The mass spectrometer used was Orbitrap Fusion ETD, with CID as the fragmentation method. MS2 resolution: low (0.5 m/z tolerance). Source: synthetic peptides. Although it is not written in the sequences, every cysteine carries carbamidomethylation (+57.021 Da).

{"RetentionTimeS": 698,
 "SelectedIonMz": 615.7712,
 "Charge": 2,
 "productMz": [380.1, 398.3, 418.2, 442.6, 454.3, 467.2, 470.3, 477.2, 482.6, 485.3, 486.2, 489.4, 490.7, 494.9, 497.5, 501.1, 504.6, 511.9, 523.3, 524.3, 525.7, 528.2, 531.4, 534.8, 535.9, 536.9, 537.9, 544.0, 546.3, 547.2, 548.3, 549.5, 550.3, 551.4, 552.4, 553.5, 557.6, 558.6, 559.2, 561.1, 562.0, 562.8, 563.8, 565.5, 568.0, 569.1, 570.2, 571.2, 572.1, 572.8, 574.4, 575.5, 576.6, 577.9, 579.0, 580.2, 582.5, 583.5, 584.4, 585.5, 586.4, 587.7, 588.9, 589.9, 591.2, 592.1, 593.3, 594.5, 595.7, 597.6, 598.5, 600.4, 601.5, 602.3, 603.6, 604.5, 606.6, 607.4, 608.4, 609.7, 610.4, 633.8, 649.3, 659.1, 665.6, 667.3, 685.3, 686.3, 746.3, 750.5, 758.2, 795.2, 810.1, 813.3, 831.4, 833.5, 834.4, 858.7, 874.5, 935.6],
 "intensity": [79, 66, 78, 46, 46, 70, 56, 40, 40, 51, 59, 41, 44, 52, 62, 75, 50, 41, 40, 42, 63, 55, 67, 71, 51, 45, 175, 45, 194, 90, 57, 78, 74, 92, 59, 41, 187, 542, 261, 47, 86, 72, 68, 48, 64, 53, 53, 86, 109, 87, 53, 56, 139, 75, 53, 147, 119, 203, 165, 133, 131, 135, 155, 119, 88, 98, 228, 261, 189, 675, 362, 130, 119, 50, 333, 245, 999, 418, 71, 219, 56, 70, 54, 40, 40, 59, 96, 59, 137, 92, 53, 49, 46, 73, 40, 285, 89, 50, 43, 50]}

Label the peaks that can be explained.
418.2 y4, 489.4 y5, 546.3 y6, 746.3 y8, 833.5 y9, 558.6 y12^2, 398.3 b5, 485.3 b6, 685.3 b8, 813.3 b10, 380.1 b5-H2O, 467.2 b6-H2O, 667.3 b8-H2O, 606.6 p-H2O^2, 547.2 y6 iso1, 834.4 y9 iso1

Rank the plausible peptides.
{"GGPGESEAGAGGER": "secure"}

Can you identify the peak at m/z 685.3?
The peak at m/z 685.3 is assigned to b8, which represents the first 8 residues (GGPGESEA), charge 1+.

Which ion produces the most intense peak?
At m/z 606.6: p-H2O^2, corresponding to the whole peptide after loss of water.

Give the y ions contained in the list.
y4, y5, y6, y8, y9 and y12.

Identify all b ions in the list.
b5, b6, b8 and b10.